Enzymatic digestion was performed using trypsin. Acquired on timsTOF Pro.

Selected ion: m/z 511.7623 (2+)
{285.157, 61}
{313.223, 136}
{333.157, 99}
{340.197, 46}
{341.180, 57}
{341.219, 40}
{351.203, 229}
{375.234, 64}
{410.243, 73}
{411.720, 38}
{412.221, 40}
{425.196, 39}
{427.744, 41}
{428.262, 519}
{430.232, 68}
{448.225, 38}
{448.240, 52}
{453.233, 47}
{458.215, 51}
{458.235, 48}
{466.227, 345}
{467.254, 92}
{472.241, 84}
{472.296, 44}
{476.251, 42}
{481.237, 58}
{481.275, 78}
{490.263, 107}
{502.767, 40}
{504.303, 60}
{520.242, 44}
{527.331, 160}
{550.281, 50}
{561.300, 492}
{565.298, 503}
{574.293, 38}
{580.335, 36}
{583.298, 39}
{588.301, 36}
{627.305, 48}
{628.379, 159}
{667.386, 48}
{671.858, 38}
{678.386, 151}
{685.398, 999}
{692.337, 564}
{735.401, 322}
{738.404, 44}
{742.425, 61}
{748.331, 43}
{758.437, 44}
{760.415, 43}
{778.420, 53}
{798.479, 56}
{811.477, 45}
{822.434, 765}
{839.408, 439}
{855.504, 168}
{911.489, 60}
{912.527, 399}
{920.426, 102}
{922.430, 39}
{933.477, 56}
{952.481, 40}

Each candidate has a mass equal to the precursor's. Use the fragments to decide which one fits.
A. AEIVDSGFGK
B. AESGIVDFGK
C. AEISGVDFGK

B fits best. The number of matched b and y ions is 4 for A, 8 for B and 6 for C.

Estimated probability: 0.99
Annotated peaks: 351.203 [y3], 411.720 [y8²⁺], 412.221 [y8²⁺ 13C], 448.225 [y4-H2O], 466.227 [y4], 476.251 [y9²⁺], 565.298 [y5], 678.386 [y6], 735.401 [y7], 822.434 [y8], 933.477 [y9-H2O]